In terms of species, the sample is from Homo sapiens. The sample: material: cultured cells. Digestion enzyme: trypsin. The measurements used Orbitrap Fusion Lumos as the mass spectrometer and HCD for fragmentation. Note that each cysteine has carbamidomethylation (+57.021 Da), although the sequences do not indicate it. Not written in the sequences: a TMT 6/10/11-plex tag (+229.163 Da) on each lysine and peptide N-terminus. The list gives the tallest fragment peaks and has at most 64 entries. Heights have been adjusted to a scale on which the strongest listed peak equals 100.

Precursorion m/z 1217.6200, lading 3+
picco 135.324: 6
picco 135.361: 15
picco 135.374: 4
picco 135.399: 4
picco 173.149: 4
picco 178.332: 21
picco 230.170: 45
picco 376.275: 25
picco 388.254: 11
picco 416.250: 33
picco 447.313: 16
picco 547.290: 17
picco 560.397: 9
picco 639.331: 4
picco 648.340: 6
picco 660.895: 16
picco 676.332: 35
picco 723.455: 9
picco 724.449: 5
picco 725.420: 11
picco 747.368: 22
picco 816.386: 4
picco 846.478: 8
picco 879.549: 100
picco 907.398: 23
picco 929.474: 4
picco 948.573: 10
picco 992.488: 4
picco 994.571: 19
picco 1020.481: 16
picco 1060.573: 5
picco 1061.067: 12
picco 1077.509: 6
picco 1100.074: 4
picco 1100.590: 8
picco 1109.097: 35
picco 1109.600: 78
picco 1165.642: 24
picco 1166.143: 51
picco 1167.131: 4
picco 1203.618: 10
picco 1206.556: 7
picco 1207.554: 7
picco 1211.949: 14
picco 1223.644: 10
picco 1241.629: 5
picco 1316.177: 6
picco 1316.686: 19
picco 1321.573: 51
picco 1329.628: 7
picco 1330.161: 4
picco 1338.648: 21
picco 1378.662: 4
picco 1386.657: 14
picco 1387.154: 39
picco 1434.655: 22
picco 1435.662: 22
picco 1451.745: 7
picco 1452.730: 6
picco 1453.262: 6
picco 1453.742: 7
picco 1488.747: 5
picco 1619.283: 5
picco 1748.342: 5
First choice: WMEACLGEDLPPTTELEEGLRN[Deamidated]GVYLAK (99%)
Modifications: deamidation on N22
Theoretical neutral mass: 3649.8414 Da
Intensity explained: 81%
Bonds covered: 20 of 27
Order taken from the database: P12-E15, L16-E17, G19-R21, G23-V24
Assignments:
picco 135.324: 6 ?
picco 135.361: 15 ?
picco 135.374: 4 ?
picco 135.399: 4 ?
picco 173.149: 4 ?
picco 178.332: 21 ?
picco 230.170: 45 whole tag
picco 376.275: 25 y1
picco 388.254: 11 a1
picco 416.250: 33 b1
picco 447.313: 16 y2
picco 547.290: 17 b2
picco 560.397: 9 y3
picco 639.331: 4 PPTTEL internal
picco 648.340: 6 a3
picco 660.895: 16 y10^2+
picco 676.332: 35 b3
picco 723.455: 9 y4
picco 724.449: 5 ?
picco 725.420: 11 y11^2+
picco 747.368: 22 b4
picco 816.386: 4 ?
picco 846.478: 8 y13^2+
picco 879.549: 100 y6
picco 907.398: 23 b5
picco 929.474: 4 ?
picco 948.573: 10 ?
picco 992.488: 4 a6
picco 994.571: 19 y7
picco 1020.481: 16 b6
picco 1060.573: 5 y17^2+
picco 1061.067: 12 y17^2+ iso1
picco 1077.509: 6 b7
picco 1100.074: 4 ?
picco 1100.590: 8 y18-17^2+
picco 1109.097: 35 y18^2+
picco 1109.600: 78 y18^2+ iso1
picco 1165.642: 24 y19^2+
picco 1166.143: 51 y19^2+ iso1
picco 1167.131: 4 ?
picco 1203.618: 10 ?
picco 1206.556: 7 b8
picco 1207.554: 7 b8 iso1
picco 1211.949: 14 parent-17^3+
picco 1223.644: 10 ?
picco 1241.629: 5 ?
picco 1316.177: 6 y22^2+
picco 1316.686: 19 ?
picco 1321.573: 51 b9
picco 1329.628: 7 ?
picco 1330.161: 4 ?
picco 1338.648: 21 ?
picco 1378.662: 4 ?
picco 1386.657: 14 b22^2+
picco 1387.154: 39 b22^2+ iso1
picco 1434.655: 22 b10
picco 1435.662: 22 b10 iso1
picco 1451.745: 7 ?
picco 1452.730: 6 y24^2+
picco 1453.262: 6 ?
picco 1453.742: 7 ?
picco 1488.747: 5 ?
picco 1619.283: 5 ?
picco 1748.342: 5 ?